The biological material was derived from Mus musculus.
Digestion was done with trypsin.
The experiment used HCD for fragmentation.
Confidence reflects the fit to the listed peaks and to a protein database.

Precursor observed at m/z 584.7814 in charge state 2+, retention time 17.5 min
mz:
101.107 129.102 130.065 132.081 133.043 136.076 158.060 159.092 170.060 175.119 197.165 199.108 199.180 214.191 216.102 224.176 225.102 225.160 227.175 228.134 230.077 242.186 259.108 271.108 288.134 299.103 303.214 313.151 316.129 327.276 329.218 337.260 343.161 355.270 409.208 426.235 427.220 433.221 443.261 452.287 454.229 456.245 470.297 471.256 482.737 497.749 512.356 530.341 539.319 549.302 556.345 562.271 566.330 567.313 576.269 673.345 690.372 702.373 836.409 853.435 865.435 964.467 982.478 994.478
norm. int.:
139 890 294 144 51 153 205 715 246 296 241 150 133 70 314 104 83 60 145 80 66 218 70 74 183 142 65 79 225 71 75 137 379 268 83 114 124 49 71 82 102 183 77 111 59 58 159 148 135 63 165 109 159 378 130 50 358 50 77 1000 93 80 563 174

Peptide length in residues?
A total of 8 residues.

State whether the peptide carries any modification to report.
Yes, the following: carbamidomethylation on C4.

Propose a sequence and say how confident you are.
WEYC(cam)NLKR
Confidence: 99%

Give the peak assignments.
* 101.107 = Imm-K
* 133.043 = Imm-C(cam)
* 136.076 = Imm-Y
* 159.092 = Imm-W
* 175.119 = y1
* 288.134 = a2
* 303.214 = y2
* 316.129 = b2
* 427.220 = y6++
* 482.737 = y7-H2O++
* 530.341 = y4
* 576.269 = prec-NH3++
* 673.345 = y5-NH3
* 690.372 = y5
* 836.409 = y6-NH3
* 853.435 = y6
* 964.467 = y7-H2O
* 982.478 = y7

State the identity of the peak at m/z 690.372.
Ion y5 is the peak at m/z 690.372: the last 5 residues (CNLKR), charge 1+.

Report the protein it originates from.
Plasminogen (Plg, P20918), residues 446 to 453.

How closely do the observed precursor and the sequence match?
m/z calculated: 584.7820. Resulting error: -1.1 ppm.

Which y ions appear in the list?
y1, y2, y4, y5, y6 and y7.